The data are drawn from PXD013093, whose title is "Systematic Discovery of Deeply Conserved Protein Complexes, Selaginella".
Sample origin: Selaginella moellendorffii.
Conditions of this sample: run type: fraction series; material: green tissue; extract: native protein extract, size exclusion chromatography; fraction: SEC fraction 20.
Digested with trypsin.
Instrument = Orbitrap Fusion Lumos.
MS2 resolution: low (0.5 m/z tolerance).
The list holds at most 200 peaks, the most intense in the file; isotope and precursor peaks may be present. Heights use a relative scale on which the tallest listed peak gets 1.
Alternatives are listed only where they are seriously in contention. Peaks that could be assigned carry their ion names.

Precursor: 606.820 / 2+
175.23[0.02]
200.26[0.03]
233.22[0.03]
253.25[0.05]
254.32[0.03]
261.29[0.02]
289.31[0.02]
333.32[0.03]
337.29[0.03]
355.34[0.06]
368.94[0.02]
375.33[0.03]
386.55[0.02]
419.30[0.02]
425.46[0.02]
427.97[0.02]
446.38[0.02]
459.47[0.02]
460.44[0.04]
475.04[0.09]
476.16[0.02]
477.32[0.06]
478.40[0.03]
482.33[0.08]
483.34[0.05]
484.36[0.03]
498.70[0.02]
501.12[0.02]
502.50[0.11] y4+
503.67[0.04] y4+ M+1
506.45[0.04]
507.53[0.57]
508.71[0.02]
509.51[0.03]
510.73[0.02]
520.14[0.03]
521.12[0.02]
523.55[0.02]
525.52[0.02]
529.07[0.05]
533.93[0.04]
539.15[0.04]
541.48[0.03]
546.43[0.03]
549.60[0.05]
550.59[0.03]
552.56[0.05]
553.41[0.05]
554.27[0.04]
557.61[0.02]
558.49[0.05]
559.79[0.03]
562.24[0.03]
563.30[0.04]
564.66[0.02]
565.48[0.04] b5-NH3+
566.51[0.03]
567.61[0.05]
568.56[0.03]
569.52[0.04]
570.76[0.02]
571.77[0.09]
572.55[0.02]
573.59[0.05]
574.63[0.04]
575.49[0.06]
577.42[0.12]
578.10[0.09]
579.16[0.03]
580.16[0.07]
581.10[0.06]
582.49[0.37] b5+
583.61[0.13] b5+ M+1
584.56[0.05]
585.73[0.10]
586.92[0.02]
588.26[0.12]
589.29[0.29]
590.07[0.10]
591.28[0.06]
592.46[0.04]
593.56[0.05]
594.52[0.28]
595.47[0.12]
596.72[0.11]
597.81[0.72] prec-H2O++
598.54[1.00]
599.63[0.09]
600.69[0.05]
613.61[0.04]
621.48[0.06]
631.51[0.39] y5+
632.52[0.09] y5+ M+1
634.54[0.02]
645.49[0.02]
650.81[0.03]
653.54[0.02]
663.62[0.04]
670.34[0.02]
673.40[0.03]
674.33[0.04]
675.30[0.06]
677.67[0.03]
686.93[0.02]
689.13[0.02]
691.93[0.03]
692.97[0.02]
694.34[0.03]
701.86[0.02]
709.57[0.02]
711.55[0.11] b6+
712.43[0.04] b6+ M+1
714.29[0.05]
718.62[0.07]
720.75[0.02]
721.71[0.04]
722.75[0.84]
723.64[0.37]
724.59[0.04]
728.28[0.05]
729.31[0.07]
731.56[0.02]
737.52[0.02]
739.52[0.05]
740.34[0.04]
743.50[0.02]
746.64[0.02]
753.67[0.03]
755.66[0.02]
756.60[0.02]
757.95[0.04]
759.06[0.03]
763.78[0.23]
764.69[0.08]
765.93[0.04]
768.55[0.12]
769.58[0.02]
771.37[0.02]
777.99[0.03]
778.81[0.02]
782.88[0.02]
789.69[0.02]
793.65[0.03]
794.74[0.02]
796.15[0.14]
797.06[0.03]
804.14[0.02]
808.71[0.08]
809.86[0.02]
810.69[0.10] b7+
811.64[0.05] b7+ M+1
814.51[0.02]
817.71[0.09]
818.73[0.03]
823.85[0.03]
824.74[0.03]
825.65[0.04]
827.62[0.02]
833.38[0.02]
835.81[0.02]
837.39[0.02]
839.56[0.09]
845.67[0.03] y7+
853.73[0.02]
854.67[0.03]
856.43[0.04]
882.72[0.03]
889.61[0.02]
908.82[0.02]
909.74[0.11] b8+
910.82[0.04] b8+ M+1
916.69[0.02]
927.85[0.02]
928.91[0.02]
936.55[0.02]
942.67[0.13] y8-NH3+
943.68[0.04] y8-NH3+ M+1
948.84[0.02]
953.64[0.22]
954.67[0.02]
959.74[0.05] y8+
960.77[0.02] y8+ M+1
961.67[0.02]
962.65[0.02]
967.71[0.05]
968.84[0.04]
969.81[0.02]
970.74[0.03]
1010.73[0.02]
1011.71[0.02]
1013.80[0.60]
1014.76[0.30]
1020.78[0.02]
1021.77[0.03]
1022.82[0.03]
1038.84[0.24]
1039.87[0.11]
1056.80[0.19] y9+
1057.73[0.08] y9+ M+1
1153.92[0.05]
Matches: {"RPNVDEVVER": "highly likely"}
Molecular formula: C50H85N17O18 | Explained intensity: 20% | Measured neutral mass: 1211.625 Da | Order not fixed by the main ion series: V4-D5, E9-R10